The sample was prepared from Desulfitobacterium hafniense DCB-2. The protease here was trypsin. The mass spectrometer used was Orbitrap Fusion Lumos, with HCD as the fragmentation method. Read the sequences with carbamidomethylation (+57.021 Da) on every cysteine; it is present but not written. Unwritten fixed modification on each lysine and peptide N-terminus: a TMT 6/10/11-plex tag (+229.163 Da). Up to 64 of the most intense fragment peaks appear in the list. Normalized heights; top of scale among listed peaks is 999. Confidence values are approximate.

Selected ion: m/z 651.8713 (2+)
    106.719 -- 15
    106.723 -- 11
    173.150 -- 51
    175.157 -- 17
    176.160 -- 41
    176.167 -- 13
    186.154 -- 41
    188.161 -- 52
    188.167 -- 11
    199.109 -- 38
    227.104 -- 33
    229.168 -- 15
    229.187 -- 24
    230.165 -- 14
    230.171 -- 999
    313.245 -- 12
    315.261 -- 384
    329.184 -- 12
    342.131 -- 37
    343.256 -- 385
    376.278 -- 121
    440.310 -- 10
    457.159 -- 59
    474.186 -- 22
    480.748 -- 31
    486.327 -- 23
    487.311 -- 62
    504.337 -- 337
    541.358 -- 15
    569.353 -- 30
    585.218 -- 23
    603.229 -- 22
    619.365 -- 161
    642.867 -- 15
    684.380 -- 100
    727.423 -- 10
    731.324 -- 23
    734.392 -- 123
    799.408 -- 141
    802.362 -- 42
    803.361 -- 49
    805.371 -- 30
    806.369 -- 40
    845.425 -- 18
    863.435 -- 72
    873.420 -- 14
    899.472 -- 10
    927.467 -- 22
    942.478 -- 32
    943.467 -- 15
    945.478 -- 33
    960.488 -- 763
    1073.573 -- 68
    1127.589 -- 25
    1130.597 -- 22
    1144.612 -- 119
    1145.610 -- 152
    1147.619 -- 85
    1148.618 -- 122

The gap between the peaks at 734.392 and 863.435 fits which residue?
The gap comes to 129.043. The residue that fits is glutamate (E), residue mass 129.043.

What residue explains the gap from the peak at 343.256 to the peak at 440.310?
Here the gap is 97.054, a match for proline (P) with its residue mass of 97.053.

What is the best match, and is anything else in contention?
#1 LPEDDQK (confidence 0.99)

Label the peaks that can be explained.
199.109	int PE-CO
227.104	int PE
230.171	intact tag
315.261	a1
342.131	int PED
343.256	b1
376.278	y1
440.310	b2
457.159	int PEDD
480.748	y6^2
486.327	y2-H2O
487.311	y2-NH3
504.337	y2
541.358	a3
569.353	b3
585.218	int PEDDQ
619.365	y3
642.867	precursor-H2O^2
684.380	b4
734.392	y4
799.408	b5
845.425	y5-H2O
863.435	y5
899.472	a6
927.467	b6
942.478	y6-H2O
943.467	y6-NH3
960.488	y6

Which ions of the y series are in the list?
y1, y2, y3, y4, y5 and y6.

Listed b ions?
b1, b2, b3, b4, b5 and b6.